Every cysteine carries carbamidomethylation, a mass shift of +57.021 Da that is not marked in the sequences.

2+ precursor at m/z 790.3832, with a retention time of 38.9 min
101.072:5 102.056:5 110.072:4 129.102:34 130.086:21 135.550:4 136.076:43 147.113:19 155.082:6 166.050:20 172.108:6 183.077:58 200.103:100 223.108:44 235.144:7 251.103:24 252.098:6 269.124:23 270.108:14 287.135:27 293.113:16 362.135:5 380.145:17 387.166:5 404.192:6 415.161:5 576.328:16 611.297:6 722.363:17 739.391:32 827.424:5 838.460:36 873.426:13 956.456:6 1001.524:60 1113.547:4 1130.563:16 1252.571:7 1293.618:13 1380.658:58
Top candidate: AQSYEYVYRCIK
Conf.: 99%
Calculated mass: 1578.7501 Da
Precursor mass error: +1.1 ppm
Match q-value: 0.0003
Precursor neutral mass: 1578.752 Da
Order not shown by the fragments: A1-Q2, R9-I11
Ions assigned:
101.072 5 Imm-Q
102.056 5 Imm-E
110.072 4 ?
129.102 34 y1-H2O
130.086 21 y1-NH3
135.550 4 ?
136.076 43 Imm-Y
147.113 19 y1
155.082 6 ?
166.050 20 ?
172.108 6 a2
183.077 58 b2-NH3
200.103 100 b2
223.108 44 int. SY-CO
235.144 7 ?
251.103 24 int. SY
252.098 6 ?
269.124 23 b3-H2O
270.108 14 b3-NH3
287.135 27 b3
293.113 16 int. YE
362.135 5 int. SYE-H2O
380.145 17 int. SYE
387.166 5 ?
404.192 6 ?
415.161 5 ?
576.328 16 y4
611.297 6 ?
722.363 17 y5-NH3
739.391 32 y5
827.424 5 ?
838.460 36 y6
873.426 13 ?
956.456 6 ?
1001.524 60 y7
1113.547 4 y8-NH3
1130.563 16 y8
1252.571 7 ?
1293.618 13 y9
1380.658 58 y10

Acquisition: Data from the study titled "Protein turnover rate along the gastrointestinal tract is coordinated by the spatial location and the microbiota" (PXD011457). Source organism: Mus musculus. Protein cleavage by trypsin. The method of fragmentation was HCD.